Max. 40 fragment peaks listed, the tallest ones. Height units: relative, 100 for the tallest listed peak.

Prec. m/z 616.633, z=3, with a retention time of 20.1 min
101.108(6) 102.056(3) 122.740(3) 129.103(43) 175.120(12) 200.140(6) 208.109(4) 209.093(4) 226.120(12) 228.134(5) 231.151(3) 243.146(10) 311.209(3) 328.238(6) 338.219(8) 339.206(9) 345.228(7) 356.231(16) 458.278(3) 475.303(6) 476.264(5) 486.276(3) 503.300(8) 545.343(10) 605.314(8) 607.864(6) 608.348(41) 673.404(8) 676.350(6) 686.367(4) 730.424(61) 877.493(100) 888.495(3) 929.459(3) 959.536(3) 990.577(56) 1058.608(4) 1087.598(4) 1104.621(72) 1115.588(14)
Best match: GFRPVENENEAEMAVR (probable)
PTMs: none
Matched intensity: 8%
Protein match: Lipoprotein, putative (DVU_2630, Q728H3)
Organism: Nitratidesulfovibrio vulgaris
Order not fixed by the main ion series: G1-E6, N7-E8, N9-E10, A14-V15
Peak annotations:
101.108(6)(unassigned) 102.056(3)(imm E) 122.740(3)(unassigned) 129.103(43)(unassigned) 175.120(12)(y1) 200.140(6)(unassigned) 208.109(4)(unassigned) 209.093(4)(unassigned) 226.120(12)(unassigned) 228.134(5)(unassigned) 231.151(3)(unassigned) 243.146(10)(unassigned) 311.209(3)(unassigned) 328.238(6)(unassigned) 338.219(8)(unassigned) 339.206(9)(unassigned) 345.228(7)(y3) 356.231(16)(unassigned) 458.278(3)(unassigned) 475.303(6)(unassigned) 476.264(5)(y4) 486.276(3)(unassigned) 503.300(8)(unassigned) 545.343(10)(unassigned) 605.314(8)(y5) 607.864(6)(unassigned) 608.348(41)(unassigned) 673.404(8)(unassigned) 676.350(6)(y6) 686.367(4)(b6) 730.424(61)(unassigned) 877.493(100)(unassigned) 888.495(3)(unassigned) 929.459(3)(b8) 959.536(3)(unassigned) 990.577(56)(unassigned) 1058.608(4)(unassigned) 1087.598(4)(unassigned) 1104.621(72)(unassigned) 1115.588(14)(unassigned)
Likely also present: KNIFGQTVAVR/2 at m/z 616.86, with b2 243.146, b3 356.231, b4 503.300, y5 545.343, y6 673.404, y7 730.424, y8 877.493, b8 888.495, b9 959.536, y9 990.577, b10 1058.608, y10 1104.621

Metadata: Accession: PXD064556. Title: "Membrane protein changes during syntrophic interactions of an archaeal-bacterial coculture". Organisms in this study: Nitratidesulfovibrio vulgaris str. Hildenborough and Methanococcus maripaludis S2. Conditions of this sample: material: whole cells; medium: CCMA medium, anaerobic, 37 °C; time: stationary phase. Digestion was done with trypsin. Mass spectrometer Orbitrap Exploris 480, fragmentation HCD.